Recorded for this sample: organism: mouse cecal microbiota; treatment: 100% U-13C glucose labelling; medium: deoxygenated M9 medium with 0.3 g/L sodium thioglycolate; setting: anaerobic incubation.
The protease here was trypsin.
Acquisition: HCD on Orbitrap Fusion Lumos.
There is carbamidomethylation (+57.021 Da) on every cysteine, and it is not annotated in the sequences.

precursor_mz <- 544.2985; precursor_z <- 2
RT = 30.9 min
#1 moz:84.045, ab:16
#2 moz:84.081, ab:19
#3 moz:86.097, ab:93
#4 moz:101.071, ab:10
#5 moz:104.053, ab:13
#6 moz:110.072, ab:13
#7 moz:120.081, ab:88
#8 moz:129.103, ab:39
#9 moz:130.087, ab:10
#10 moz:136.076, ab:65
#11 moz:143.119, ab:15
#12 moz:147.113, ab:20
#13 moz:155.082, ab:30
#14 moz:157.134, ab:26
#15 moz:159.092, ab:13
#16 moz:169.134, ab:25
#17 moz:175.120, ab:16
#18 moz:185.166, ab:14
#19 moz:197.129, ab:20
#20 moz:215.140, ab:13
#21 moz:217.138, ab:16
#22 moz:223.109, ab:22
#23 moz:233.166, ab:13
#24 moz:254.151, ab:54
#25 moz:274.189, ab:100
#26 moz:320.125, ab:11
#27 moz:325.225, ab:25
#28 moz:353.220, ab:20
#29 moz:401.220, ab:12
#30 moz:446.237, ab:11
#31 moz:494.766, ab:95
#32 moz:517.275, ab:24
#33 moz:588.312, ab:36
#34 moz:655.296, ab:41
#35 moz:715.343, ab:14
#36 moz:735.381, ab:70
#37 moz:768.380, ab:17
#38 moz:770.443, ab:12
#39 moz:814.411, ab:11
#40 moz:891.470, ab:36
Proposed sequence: VPGVFAAGDVR
How sure: confident
Other possibilities: none
Monoisotopic mass: 1086.5822 Da
Mass error: +0.2 ppm
Share of listed intensity explained: 56%
Bond coverage: 9 of 10
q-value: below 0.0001
Neutral mass: 1086.582 Da
Fragment matches: y1 at 175.120; y2 at 274.189; y4 at 446.237; y5 at 517.275; y6 at 588.312; y7 at 735.381; y9 at 891.470; y10^2+ at 494.766; b2 at 197.129; b3 at 254.151; b4 at 353.220; b9 at 814.411; a2 at 169.134; a4 at 325.225; PG internal at 155.082; PGVF internal at 401.220; immonium F at 120.081